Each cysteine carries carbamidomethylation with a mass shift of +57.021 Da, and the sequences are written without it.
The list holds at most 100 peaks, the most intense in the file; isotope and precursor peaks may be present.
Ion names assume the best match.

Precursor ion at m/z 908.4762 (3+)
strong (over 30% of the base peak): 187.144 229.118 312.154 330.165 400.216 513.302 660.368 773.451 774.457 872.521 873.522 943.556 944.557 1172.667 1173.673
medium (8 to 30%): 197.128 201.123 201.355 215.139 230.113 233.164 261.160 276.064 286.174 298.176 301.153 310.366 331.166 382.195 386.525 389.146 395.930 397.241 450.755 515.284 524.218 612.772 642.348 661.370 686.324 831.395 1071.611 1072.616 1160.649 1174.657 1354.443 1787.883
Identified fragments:
286.174  y2 +TR(+10)
400.216  y3 +N
513.302  y4 +I
660.368  y5 +F
773.451  y6 +I
872.521  y7 +V
943.556  y8 +A
1071.611  y9 +Q
1172.667  y10 +T
229.118  b2 +LD
330.165  b3 +T
831.395  b7
312.154  b3-H2O
201.123  a2
187.144  int(TL-CO)
197.128  int(TL-H2O)
215.139  int(TL)
230.113  int(TQ)
233.164  int(IF-CO)
261.160  int(IF)
276.064  int(CD)
389.146  int(LCD)
331.166  b3 13C
661.370  y5 13C
774.457  y6 13C
873.522  y7 13C
944.557  y8 13C
1072.616  y9 13C
1173.673  y10 13C
Candidates:
  LDTLCDLYETLTITQAVIFINTR(+10) 0.50
  LDTLCDLYETLTITQAVIFLNTR(+10) 0.50
The sequence fits with Ile and with Leu.

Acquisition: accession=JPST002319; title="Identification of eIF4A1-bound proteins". Sample species: Homo sapiens. Recorded for this sample: strain: HEK293; material: cells; extract: streptavidin pulldown; silac mix: light naive cells vs heavy SBP-tagged eIF4A1-expressing cells. Digest: trypsin. The mass spectrometer was Q Exactive.